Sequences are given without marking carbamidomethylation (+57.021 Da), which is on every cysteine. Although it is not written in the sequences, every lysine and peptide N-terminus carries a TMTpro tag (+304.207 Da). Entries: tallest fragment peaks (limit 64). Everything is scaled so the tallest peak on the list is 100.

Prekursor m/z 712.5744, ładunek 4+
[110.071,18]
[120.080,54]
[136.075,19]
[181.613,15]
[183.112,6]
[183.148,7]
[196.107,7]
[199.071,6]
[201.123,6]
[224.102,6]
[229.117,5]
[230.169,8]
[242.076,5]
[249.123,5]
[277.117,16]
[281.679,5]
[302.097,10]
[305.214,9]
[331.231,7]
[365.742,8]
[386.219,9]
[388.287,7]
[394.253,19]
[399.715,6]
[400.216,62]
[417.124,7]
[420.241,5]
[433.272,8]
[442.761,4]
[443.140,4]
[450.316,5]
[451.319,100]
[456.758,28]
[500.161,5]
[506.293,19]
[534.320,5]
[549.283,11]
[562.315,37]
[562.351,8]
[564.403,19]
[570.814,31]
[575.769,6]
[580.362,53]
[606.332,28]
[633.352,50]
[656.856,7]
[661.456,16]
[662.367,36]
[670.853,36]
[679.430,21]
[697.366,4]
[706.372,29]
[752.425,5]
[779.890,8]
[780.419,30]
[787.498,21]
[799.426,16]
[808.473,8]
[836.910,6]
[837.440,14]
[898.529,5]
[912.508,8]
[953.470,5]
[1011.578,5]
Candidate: GAEAFGDS[+79.9663]EEDGEDVFEVEK
Confidence: 90%
Mods: phosphorylation on S8 | Formula: C107[13C]14H182N23[15N]4O49P | Mass error: +0.6 ppm | Explained intensity: 41% | Bonds covered: 9 of 19 | Organism: Homo sapiens | Measured neutral mass: 2846.268 Da
Identified fragments: 120.080 [Imm-F], 281.679 [y(2)-H2O 2+], 302.097 [int EDG], 305.214 [intact tag], 417.124 [int DGED], 433.272 [b(2)], 451.319 [y(1)], 534.320 [a(3)], 562.315 [b(3)], 562.351 [y(2)-H2O], 580.362 [y(2)], 633.352 [b(4)], 679.430 [y(3)], 752.425 [a(5)], 780.419 [b(5)], 808.473 [y(4)], 837.440 [b(6)]

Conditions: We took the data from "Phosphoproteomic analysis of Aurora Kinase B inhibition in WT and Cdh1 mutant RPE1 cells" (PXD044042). The sample was prepared from Homo sapiens. The study asks how inhibition of Aurora kinase B with barasertib changes protein phosphorylation in wild-type and Cdh1 mutant RPE1 cells. Conditions were multiplexed with TMT16 labelling, and phosphopeptides were enriched and analysed; both runs hold the pooled labelled mix. Conditions of this sample: strain: RPE1; material: cells; tmt mix: wild type and Cdh1 mutant, barasertib and untreated. The protease here was trypsin. These are HCD spectra acquired on Orbitrap Eclipse.